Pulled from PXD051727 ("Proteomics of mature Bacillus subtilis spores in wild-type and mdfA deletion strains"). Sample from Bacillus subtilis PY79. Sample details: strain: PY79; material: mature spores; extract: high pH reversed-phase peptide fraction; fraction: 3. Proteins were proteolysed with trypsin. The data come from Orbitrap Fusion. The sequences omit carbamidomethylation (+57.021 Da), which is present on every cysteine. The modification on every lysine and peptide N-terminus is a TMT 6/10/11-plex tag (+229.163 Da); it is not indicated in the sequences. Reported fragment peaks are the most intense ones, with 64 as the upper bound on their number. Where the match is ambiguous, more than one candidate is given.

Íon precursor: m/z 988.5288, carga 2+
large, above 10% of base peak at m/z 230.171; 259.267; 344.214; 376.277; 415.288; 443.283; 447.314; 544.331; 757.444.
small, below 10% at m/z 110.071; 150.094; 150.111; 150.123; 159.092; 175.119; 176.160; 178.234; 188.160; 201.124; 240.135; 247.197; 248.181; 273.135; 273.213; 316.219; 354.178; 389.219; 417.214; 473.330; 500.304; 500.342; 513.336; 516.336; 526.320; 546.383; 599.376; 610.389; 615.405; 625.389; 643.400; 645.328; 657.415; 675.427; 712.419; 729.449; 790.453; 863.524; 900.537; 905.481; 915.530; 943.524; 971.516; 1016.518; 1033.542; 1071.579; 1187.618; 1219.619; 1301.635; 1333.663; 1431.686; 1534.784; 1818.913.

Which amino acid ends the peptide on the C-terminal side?
Lysine, K.

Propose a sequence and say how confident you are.
NVTVNWQDDEVAK - 0.99

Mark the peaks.
m/z 376.277: y1
m/z 447.314: y2
m/z 546.383: y3
m/z 675.427: y4
m/z 790.453: y5
m/z 905.481: y6
m/z 1033.542: y7
m/z 1219.619: y8
m/z 1333.663: y9
m/z 344.214: b1
m/z 443.283: b2
m/z 544.331: b3
m/z 643.400: b4
m/z 757.444: b5
m/z 943.524: b6
m/z 1071.579: b7
m/z 1301.635: b9
m/z 657.415: y4-H2O
m/z 1016.518: y7-NH3
m/z 526.320: b3-H2O
m/z 625.389: b4-H2O
m/z 316.219: a1
m/z 415.288: a2
m/z 516.336: a3
m/z 615.405: a4
m/z 729.449: a5
m/z 915.530: a6
m/z 201.124: int. VT
m/z 159.092: W immonium
m/z 230.171: whole tag

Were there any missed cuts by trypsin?
None present.